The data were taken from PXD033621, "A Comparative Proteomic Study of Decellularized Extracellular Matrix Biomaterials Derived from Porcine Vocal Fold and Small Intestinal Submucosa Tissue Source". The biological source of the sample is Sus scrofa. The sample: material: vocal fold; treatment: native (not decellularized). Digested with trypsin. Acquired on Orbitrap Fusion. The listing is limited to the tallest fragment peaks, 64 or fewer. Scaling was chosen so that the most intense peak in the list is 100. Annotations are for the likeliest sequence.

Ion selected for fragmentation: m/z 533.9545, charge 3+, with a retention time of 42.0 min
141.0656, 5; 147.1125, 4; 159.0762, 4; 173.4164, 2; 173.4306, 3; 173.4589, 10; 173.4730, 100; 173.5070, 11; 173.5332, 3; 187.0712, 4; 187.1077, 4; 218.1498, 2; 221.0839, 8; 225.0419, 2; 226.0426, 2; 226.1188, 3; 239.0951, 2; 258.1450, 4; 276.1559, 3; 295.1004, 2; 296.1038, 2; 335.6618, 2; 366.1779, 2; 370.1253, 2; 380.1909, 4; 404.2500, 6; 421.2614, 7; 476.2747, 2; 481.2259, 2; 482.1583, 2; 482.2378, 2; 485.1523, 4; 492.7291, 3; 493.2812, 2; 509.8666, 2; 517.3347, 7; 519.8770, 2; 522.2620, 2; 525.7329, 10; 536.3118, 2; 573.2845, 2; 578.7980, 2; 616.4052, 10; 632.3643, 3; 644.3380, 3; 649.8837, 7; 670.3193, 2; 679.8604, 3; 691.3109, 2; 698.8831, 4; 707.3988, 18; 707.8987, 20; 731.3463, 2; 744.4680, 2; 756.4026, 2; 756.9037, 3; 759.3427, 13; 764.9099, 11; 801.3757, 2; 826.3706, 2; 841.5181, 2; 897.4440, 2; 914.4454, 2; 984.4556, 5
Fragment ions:
ion	m/z
y(1) +K	147.1125
y(2) +A	218.1498
y(3) +K(+58.01)	404.2500
y(4) +I	517.3347
y(5) +V	616.4052
y(6) +Q	744.4680
y(7) +P	841.5181
y(7)(2+)	421.2614
y(11)(2+)	649.8837
y(12)(2+) +D	707.3988
y(13)(2+) +D	764.9099
b(2) +AD	187.0712
b(7)	759.3427
b(9) +PQ	984.4556
b(9)(2+)	492.7291
y(12)-NH3(2+)	698.8831
y(13)-NH3(2+)	756.4026
a(2)	159.0762
a(7)	731.3463
y(12)(2+) 13C	707.8987
y(13)-NH3(2+) 13C	756.9037
Proposed sequence: ADDGRPFPQVIK(+58.01)AK 45% or ADDGRPFPQVIKAK(+58.01) 25% or something else 30%
Neutral mass: 1598.842 Da